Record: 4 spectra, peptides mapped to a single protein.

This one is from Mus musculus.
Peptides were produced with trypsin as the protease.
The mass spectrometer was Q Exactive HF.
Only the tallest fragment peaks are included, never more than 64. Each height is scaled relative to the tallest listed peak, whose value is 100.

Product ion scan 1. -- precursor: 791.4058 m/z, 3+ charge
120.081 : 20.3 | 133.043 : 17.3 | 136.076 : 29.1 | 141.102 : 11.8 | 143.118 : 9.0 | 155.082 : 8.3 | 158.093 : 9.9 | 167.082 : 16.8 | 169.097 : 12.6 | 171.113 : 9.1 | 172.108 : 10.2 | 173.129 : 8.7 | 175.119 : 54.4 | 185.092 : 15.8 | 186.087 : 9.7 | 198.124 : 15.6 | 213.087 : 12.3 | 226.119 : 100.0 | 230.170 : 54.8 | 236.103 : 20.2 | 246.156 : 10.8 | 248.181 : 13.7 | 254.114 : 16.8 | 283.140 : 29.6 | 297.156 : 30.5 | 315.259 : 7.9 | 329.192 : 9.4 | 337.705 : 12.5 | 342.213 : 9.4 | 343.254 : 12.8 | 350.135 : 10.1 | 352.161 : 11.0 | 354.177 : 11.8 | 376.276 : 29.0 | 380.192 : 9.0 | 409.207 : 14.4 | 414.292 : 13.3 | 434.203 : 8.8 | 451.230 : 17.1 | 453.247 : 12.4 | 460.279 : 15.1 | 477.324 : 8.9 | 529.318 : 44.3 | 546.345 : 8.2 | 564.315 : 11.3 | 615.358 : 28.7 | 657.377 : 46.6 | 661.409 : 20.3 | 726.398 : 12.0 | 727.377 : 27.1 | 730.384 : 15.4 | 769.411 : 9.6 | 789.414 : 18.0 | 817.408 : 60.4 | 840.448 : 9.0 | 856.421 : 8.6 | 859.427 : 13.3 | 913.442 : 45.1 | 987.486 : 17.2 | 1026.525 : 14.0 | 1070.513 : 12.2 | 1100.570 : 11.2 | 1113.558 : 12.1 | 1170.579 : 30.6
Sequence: [+229.1629]-IADQC[+57.0215]PSSLAIQEN[+0.9840]ANALAR
Confidence: secure, 98%
Peaks accounted for: 133.043 [imm(C(cam))], 158.093 [y1-NH3], 175.119 [y1], 230.170 [whole tag], 246.156 [y2], 315.259 [a1], 342.213 [y3-NH3], 343.254 [b1], 414.292 [b2], 529.318 [b3], 615.358 [y6], 657.377 [b4], 730.384 [y7], 789.414 [a5], 817.408 [b5], 859.427 [y8], 913.442 [y17-H2O(2+)], 987.486 [y9], 1070.513 [b8-H2O], 1100.570 [y10]

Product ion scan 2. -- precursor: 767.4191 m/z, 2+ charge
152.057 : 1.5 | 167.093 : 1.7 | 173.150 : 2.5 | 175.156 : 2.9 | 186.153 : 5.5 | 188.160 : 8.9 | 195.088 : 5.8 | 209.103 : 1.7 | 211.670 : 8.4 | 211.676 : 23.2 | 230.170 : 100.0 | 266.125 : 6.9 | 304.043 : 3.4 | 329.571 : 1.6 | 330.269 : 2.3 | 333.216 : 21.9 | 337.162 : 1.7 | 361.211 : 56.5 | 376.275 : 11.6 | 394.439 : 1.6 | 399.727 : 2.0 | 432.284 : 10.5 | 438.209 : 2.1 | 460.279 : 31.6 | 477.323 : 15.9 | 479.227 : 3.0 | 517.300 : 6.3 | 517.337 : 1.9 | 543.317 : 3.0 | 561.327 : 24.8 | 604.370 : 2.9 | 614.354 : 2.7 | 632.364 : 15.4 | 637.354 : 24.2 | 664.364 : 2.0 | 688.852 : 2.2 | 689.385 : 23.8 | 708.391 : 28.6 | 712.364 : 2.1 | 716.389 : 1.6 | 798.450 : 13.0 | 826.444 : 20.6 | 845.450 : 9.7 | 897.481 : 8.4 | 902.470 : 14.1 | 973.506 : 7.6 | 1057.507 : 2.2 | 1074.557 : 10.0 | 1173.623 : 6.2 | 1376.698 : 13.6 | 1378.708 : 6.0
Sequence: [+229.1629]-MVTAGHAC[+57.0215]TK[+229.1629]
Confidence: secure, 99%
Peaks accounted for: 167.093 [internal GH-CO], 195.088 [internal GH], 209.103 [internal HA], 230.170 [whole tag], 266.125 [internal AGH], 333.216 [a1], 337.162 [internal AGHA], 361.211 [b1], 376.275 [y1], 432.284 [a2], 460.279 [b2], 477.323 [y2], 543.317 [b3-H2O], 561.327 [b3], 604.370 [a4], 614.354 [b4-H2O], 632.364 [b4], 637.354 [y3], 689.385 [b5], 708.391 [y4], 798.450 [a6], 826.444 [b6], 845.450 [y5], 897.481 [b7], 902.470 [y6], 973.506 [y7], 1057.507 [b8], 1074.557 [y8], 1173.623 [y9]

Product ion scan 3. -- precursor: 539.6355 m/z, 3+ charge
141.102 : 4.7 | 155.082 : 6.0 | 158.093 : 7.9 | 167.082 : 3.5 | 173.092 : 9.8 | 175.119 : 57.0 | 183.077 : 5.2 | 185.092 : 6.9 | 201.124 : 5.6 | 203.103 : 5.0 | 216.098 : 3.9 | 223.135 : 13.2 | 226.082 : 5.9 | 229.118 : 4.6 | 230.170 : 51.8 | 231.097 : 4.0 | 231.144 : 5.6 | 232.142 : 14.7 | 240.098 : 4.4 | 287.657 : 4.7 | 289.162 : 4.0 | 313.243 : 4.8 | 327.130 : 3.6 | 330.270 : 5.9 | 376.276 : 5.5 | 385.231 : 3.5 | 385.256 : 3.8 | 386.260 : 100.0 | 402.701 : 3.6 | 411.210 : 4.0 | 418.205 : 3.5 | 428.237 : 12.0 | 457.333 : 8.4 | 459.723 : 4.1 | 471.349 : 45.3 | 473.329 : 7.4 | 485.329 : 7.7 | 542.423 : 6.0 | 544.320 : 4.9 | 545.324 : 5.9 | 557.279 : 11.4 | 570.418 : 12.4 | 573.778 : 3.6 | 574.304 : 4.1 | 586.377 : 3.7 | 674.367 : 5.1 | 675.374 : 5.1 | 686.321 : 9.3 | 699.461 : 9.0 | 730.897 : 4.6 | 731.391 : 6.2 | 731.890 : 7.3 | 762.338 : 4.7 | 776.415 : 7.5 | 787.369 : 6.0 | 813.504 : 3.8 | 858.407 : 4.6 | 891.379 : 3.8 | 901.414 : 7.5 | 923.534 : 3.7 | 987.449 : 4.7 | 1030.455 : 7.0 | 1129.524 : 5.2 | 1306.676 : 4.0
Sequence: IK[+229.1629]VENTEENRR
Confidence: secure, 99%
Peaks accounted for: 158.093 [y1-NH3], 175.119 [y1], 223.135 [y3(2+)], 230.170 [whole tag], 287.657 [y4(2+)], 402.701 [y6(2+)], 428.237 [y3-NH3], 459.723 [y7(2+)], 471.349 [b2], 542.423 [a3], 557.279 [y4-NH3], 570.418 [b3], 573.778 [y9(2+)], 574.304 [y4], 586.377 [internal K[+229.1629]VE], 686.321 [y5-NH3], 699.461 [b4], 787.369 [y6-NH3], 813.504 [b5], 901.414 [y7-NH3], 1030.455 [y8-NH3], 1129.524 [y9-NH3]

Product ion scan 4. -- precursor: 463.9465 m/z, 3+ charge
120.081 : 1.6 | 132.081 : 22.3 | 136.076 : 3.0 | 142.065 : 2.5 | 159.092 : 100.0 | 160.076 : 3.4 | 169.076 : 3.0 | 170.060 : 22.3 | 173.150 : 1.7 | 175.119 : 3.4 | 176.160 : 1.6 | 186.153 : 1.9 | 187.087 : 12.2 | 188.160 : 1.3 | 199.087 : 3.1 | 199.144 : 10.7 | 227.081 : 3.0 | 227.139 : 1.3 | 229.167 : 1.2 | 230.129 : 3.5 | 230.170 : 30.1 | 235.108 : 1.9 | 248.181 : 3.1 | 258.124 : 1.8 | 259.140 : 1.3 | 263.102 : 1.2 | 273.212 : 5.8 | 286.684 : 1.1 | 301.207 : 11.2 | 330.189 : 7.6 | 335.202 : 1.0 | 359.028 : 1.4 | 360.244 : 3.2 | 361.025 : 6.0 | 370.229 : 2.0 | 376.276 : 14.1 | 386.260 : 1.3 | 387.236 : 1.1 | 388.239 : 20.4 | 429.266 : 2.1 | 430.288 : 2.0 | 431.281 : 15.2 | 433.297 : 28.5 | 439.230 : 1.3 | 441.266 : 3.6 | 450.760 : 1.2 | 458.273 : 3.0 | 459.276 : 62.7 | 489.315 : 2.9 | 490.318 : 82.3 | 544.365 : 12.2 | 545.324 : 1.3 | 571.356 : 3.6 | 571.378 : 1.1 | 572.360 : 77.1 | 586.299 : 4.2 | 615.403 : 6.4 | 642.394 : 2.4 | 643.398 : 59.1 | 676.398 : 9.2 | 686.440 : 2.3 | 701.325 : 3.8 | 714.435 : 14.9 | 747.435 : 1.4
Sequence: [+229.1629]-ASALAAWGGK[+229.1629]
Confidence: secure, 99%
Peaks accounted for: 159.092 [imm(W)], 230.129 [internal AW-CO], 230.170 [whole tag], 258.124 [internal AW], 273.212 [a1], 301.207 [b1], 330.189 [y4-NH3(2+)], 360.244 [a2], 370.229 [b2-H2O], 376.276 [y1], 388.239 [b2], 431.281 [a3], 433.297 [y2], 441.266 [b3-H2O], 458.273 [precursor-NH3(3+)], 459.276 [b3], 490.318 [y3], 544.365 [a4], 572.360 [b4], 615.403 [a5], 643.398 [b5], 676.398 [y4], 686.440 [a6], 714.435 [b6], 747.435 [y5]

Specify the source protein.
Fructose-bisphosphate aldolase B (Aldob, Q91Y97).

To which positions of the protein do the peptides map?
IKVENTEENRR (47-57), IADQCPSSLAIQENANALAR (154-173), MVTAGHACTK (233-242), ASALAAWGGK (308-317).

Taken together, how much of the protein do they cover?
51 of 364 residues, which is 14%.